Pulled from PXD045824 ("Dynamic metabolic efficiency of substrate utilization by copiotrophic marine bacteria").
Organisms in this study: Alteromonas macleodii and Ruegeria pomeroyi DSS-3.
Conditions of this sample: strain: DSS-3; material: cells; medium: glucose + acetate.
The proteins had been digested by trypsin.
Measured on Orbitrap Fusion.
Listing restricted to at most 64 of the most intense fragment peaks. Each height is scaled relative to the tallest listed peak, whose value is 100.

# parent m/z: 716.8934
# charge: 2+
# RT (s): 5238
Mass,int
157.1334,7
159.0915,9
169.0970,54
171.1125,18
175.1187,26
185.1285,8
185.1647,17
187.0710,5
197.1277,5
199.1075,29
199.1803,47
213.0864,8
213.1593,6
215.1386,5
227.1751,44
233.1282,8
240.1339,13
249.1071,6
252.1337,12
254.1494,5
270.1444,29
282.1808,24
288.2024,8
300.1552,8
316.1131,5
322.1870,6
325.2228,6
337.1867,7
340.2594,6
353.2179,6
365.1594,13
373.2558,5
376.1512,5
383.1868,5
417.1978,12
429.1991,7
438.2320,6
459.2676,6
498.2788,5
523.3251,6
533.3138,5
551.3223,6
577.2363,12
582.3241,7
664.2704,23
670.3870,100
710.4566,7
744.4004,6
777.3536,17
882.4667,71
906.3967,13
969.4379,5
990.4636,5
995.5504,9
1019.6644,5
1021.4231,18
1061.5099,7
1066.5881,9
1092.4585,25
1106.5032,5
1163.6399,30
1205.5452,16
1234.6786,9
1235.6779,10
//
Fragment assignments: 670.3870: y6; 882.4667: y8; 169.0970: internal-PA; 1163.6399: y11; 270.1444: b3; 199.1075: b2; 175.1187: y1; 282.1808: internal-PAL; 171.1125: a2; 240.1339: internal-APA; 252.1337: b3-H2O; 1235.6779: y12 isotope; 995.5504: y9; 1234.6786: y12; 1066.5881: y10; 185.1285: internal-AL; 300.1552: internal-AEV; 213.0864: internal-PD; 582.3241: y11 2+; 337.1867: internal-PAPA; 157.1334: internal-AL-CO; 353.2179: internal-APAL; 438.2320: b5; 523.3251: a6; 551.3223: b6; 373.2558: y3; 498.2788: y9 2+
Call: TPAPALPDPAEVVR
Conf.: very high
Other possibilities: none
PTMs: none
Calculated monoisotopic mass: 1431.7722 Da
Explained intensity: 56%
Backbone bonds with an ion: 8 of 13
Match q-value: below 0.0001
From protein: Tautomerase, putative (SPO1474, Q5LTE0)
Protein positions: 59-72
Protein's organism: Ruegeria pomeroyi
Order not shown by the fragments: T1-P2, P7-D8, P9-E11